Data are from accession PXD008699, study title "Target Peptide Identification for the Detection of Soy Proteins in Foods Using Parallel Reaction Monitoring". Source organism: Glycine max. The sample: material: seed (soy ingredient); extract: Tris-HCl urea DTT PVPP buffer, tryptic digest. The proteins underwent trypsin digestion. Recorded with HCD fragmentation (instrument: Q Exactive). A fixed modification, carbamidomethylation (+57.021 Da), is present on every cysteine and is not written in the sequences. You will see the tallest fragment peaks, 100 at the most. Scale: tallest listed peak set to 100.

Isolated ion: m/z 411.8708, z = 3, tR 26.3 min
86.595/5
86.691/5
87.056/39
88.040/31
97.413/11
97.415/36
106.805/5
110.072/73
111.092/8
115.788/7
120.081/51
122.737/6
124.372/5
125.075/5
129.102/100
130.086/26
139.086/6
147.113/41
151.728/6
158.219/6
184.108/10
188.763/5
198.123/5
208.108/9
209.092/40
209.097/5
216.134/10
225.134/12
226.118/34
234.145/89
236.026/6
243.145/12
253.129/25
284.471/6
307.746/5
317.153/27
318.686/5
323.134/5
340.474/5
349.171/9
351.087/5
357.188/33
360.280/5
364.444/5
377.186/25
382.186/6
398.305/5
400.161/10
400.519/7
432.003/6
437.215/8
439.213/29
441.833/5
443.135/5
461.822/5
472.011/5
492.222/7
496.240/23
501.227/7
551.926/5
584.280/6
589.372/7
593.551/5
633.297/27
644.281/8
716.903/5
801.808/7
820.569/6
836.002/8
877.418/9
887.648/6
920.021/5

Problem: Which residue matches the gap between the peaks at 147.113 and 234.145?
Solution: The residue mass of serine (S) is 87.032, which matches the gap of 87.032.

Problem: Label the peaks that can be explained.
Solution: 129.102 = y1-H2O | 234.145 = y2 | 110.072 = immonium H | 120.081 = immonium F | 147.113 = y1 | 87.056 = a1 | 226.118 = b2-NH3 | 357.188 = b3 | 439.213 = y7++ | 317.153 = y5++ | 633.297 = y5 | 130.086 = y1-NH3 | 496.240 = y4 | 243.145 = b2 | 225.134 = b2-H2O | 216.134 = y2-H2O | 400.161 = int(HFN[Deamidated]) | 349.171 = y3 | 877.418 = y7 | 437.215 = b4-NH3 | 644.281 = int(PFHFN[Deamidated]) | 492.222 = b8-NH3++ | 382.186 = int(PFH) | 584.280 = b5-NH3

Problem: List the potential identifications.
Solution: NKNPFHFN[Deamidated]SK
ID confidence: very strong

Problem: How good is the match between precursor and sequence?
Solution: The calculated m/z equals 411.8719; accordingly, the error equals -2.6 ppm.

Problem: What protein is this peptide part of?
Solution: Beta-conglycinin alpha' subunit (CG-1, P11827), residues 208 to 217 (other genes whose proteins hold it: 3).